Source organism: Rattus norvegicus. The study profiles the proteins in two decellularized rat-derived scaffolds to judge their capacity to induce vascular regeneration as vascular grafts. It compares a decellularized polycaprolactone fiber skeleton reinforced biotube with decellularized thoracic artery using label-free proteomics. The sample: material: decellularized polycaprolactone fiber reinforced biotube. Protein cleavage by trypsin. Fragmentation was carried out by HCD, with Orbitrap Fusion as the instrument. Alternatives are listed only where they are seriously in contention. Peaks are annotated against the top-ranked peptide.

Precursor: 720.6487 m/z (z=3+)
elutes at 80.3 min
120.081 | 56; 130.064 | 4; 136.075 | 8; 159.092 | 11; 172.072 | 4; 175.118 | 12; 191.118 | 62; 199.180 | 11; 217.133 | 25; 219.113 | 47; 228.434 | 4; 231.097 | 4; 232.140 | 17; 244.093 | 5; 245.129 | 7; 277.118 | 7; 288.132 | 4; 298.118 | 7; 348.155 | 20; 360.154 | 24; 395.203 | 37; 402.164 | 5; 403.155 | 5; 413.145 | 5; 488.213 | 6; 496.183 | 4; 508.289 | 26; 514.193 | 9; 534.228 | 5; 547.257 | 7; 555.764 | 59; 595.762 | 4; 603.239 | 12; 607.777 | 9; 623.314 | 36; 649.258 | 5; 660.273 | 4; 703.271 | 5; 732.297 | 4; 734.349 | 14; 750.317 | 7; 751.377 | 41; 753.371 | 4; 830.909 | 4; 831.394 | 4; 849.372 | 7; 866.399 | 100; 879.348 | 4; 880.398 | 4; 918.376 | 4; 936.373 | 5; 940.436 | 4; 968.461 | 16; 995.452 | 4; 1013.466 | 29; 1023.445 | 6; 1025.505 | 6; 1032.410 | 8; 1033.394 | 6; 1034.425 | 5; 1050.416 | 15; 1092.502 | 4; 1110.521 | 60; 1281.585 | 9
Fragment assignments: imm F (120.081) | imm Y (136.075) | imm W (159.092) | int. GN (172.072) | y1 (175.118) | a2 (191.118) | int. PF-CO (217.133) | b2 (219.113) | int. TE (231.097) | y2 (232.140) | int. DQ (244.093) | int. PF (245.129) | int. FE (277.118) | b3 (348.155) | int. PFD (360.154) | y3 (395.203) | int. TEGN (402.164) | int. PFDQ (488.213) | y4 (508.289) | y9(2+) (555.764) | int. PFDQD (603.239) | y5 (623.314) | b5 (649.258) | b6-H2O (732.297) | y6-NH3 (734.349) | y6 (751.377) | y7-NH3 (849.372) | y7 (866.399) | b7 (879.348) | b8 (936.373) | y8-H2O (995.452) | y8 (1013.466) | b9-H2O (1032.410) | b9-NH3 (1033.394) | b9 (1050.416) | y9-H2O (1092.502) | y9 (1110.521) | y11 (1281.585)
Sequence: AFEWDTEGNPFDQDIYGR [99%]
Molecular formula: C97H130N24O33; Precursor mass error: +0.5 ppm; Share of listed intensity explained: 84%; Bonds covered: 14 of 17; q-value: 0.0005; Source protein: Serpin H1 (Serpinh1, P29457); Residues: 355-372; Measured neutral mass: 2158.924 Da; Order taken from the database: A1-F2, W4-D5, T6-E7